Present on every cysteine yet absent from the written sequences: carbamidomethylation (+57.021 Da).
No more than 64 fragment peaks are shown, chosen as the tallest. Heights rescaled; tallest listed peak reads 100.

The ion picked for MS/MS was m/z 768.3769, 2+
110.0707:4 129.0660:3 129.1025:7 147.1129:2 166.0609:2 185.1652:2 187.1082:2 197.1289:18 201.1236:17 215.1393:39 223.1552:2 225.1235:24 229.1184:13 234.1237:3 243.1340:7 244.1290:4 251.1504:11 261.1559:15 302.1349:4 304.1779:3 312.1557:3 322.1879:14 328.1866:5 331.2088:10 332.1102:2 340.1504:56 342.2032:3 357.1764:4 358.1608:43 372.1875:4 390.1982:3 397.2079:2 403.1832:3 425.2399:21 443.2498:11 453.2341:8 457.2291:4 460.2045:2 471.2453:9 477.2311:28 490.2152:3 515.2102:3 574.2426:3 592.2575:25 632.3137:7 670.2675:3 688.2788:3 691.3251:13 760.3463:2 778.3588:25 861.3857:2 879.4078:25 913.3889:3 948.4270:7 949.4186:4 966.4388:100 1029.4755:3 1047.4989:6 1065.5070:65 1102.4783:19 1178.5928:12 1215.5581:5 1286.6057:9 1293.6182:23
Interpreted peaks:
147.1129,y1
261.1559,y2
390.1982,y3
477.2311,y4
592.2575,y5
691.3251,y6
778.3588,y7
879.4078,y8
966.4388,y9
1065.5070,y10
1178.5928,y11
1293.6182,y12
243.1340,b2
358.1608,b3
471.2453,b4
129.1025,y1-H2O
244.1290,y2-NH3
372.1875,y3-H2O
460.2045,y4-NH3
574.2426,y5-H2O
760.3463,y7-H2O
948.4270,y9-H2O
949.4186,y9-NH3
1047.4989,y10-H2O
225.1235,b2-H2O
340.1504,b3-H2O
453.2341,b4-H2O
215.1393,a2
443.2498,a4
187.1082,int VS
201.1236,int ID-CO
229.1184,int ID
302.1349,int SVD
328.1866,int DIV
332.1102,int DSE
342.2032,int IDI
403.1832,int TSVD
Call: Q(deam)IDIVSTSVDSENK
P(correct): 0.99
Also possible: n/a
Mods: deamidation on Q1 | Elemental formula: C63H106N16O28 | Intensity explained: 79% | Bond coverage: 12 of 13 | Source protein: Protein-export membrane protein SecF (secF, A0A0B7GZZ2) | Residues: 73-86 | Neutral mass: 1534.739 Da | Order taken from the database: Q1-I2

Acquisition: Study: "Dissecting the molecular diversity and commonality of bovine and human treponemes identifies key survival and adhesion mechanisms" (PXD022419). Experimental condition: organism: Treponema phagedenis; material: cell pellet. The enzyme used for digestion was trypsin. Measured on Q Exactive.